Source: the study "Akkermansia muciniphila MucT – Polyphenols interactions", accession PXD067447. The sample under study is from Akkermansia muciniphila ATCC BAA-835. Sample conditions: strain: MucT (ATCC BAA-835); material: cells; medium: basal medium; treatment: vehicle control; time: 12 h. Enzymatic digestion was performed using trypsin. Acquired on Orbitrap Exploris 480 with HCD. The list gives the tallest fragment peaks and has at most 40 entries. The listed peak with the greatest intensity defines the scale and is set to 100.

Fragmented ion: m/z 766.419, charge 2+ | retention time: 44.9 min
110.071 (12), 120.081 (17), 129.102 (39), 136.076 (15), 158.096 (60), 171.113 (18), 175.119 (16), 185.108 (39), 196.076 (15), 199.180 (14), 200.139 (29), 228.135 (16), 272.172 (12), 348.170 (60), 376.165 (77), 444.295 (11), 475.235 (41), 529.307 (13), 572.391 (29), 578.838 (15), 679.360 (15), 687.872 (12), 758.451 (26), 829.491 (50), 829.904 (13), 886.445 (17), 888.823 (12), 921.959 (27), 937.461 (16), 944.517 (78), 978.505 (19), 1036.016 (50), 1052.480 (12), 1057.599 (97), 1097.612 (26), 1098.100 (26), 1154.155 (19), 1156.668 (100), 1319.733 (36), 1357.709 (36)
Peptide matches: {"(+26)-WYVIDAADKVLGR": "70%"}
Assignments:
- 175.119: y1
- 444.295: y4
- 572.391: y5
- 758.451: y7
- 829.491: y8
- 944.517: y9
- 1057.599: y10
- 529.307: y10^2
- 1156.668: y11
- 578.838: y11^2
- 1319.733: y12
- 376.165: b2
- 475.235: b3
- 1357.709: b12
- 679.360: b12^2
- 185.108: a1
- 348.170: a2
- 171.113: internal LG
- 136.076: imm Y